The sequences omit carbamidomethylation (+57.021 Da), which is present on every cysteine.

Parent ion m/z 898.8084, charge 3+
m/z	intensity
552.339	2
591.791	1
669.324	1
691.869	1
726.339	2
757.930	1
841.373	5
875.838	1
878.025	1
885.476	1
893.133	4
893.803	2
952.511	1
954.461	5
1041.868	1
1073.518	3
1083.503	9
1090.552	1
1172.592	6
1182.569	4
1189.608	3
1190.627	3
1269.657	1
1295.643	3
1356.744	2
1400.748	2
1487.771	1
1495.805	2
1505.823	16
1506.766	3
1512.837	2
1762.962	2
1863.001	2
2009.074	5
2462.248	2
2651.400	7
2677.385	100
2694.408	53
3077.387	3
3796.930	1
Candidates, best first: {"(ac)-SKGEELFTGVVPILVELDGDVNGHK": "90%"}
Error: +4.5 ppm
Bond coverage: 11 of 24
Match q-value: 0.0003
From protein: Green fluorescent protein (GFP, P42212)
Protein's organism: Aequorea victoria
Measured neutral mass: 2693.403 Da
Residues whose order the peaks leave open: S1-G3, E4-L6, F7-V10, P12-I13, D20-K25
Peak labels: 669.324 y6, 726.339 y7, 841.373 y8, 954.461 y9, 1083.503 y10, 1182.569 y11, 591.791 y11 2+, 1295.643 y12, 1505.823 y14, 2009.074 y19, 1190.627 y22 2+, 1090.552 b10, 1189.608 b11, 1512.837 b14, 1487.771 y14-H2O, 1073.518 b10-NH3, 1172.592 b11-NH3, 1269.657 b12-NH3, 691.869 b13-NH3 2+, 1495.805 b14-NH3, 893.133 precursor-NH3 3+, 2694.408 precursor, 552.339 internal-PILVE

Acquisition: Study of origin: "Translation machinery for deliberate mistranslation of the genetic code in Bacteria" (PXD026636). The sample derives from Escherichia coli. Sample details: material: affinity-purified GFP-mCherry reporter protein; extract: trypsin and chymotrypsin digest. Proteolysis: trypsin. Instrument | timsTOF Pro.